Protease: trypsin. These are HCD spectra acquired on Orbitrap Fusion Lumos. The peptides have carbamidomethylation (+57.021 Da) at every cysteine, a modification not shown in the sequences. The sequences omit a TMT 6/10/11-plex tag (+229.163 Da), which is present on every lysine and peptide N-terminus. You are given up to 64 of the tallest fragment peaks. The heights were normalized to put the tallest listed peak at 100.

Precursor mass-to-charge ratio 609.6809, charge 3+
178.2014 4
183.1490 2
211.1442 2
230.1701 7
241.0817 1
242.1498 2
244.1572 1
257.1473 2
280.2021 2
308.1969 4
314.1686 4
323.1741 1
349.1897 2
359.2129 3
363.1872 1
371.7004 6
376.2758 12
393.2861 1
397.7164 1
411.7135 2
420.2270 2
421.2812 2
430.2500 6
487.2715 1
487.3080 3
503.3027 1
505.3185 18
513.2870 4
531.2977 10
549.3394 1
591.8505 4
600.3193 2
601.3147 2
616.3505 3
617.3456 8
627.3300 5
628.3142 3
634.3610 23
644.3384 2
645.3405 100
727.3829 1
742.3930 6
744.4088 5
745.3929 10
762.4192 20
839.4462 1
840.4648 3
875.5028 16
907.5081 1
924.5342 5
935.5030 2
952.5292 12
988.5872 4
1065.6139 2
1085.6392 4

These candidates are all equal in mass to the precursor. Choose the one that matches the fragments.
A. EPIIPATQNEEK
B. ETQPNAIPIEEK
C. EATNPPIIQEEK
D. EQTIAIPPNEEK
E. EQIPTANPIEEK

Final answer: C, EATNPPIIQEEK. How many b and y ions match? 4 for A, 4 for B, 16 for C, 5 for D and 5 for E.

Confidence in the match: confident
Peaks accounted for:
b(4) 645.3405
y(3) 634.3610
y(4) 762.4192
y(2) 505.3185
y(5) 875.5028
y(1) 376.2758
b(7) 952.5292
b(3) 531.2977
y(4)-NH3 745.3929
a(4) 617.3456
whole tag 230.1701
b(2) 430.2500
b(5) 742.3930
b(4)-H2O 627.3300
a(7) 924.5342
y(4)-H2O 744.4088
b(3)-H2O 513.2870
internal PPI 308.1969
y(6) 988.5872
y(7) 1085.6392
y(8)^2 591.8505
y(2)-H2O 487.3080
y(3)-H2O 616.3505
b(1) 359.2129
b(4)-NH3 628.3142
internal IQ 242.1498
internal PI-CO 183.1490
b(8) 1065.6139
internal PPII 421.2812
b(7)-NH3 935.5030
internal PI 211.1442
a(3) 503.3027
internal PPIIQ 549.3394
b(6) 839.4462
y(2)-H2O^2 244.1572